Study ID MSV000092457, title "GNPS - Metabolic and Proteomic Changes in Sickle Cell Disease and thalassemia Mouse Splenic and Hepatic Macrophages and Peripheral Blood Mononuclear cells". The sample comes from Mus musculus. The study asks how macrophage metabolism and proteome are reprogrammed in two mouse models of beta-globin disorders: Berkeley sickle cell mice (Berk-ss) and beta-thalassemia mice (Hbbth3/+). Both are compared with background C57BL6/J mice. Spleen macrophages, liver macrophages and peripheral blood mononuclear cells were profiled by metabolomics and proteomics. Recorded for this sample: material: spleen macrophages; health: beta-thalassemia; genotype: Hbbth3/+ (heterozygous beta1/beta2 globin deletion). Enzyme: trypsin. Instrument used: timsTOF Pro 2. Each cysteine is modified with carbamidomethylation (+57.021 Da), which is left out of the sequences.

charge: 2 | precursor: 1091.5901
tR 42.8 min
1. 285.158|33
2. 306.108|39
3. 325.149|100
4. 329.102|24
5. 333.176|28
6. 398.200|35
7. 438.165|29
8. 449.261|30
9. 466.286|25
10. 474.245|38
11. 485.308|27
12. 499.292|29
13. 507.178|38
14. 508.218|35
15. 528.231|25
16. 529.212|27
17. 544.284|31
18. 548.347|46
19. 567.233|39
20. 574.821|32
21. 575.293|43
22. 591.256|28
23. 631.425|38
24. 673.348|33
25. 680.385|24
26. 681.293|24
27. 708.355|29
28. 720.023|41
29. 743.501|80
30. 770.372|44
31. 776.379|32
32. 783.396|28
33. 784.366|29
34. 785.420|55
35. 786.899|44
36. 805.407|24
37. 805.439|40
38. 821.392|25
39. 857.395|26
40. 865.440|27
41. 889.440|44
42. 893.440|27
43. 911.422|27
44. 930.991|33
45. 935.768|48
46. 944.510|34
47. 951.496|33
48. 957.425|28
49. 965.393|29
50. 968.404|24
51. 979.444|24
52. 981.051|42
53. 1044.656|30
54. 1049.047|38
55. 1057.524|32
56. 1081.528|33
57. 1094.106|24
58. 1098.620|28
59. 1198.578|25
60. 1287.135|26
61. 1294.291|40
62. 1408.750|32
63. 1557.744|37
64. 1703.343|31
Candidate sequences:
  (pyro)-QNVVFSSETYSTLIGLLLSK (confidence 60%)
Measured neutral mass: 2181.166 Da
Fragment annotation:
y7: 743.501
y10: 1044.656
b3: 325.149
b9-H2O: 957.425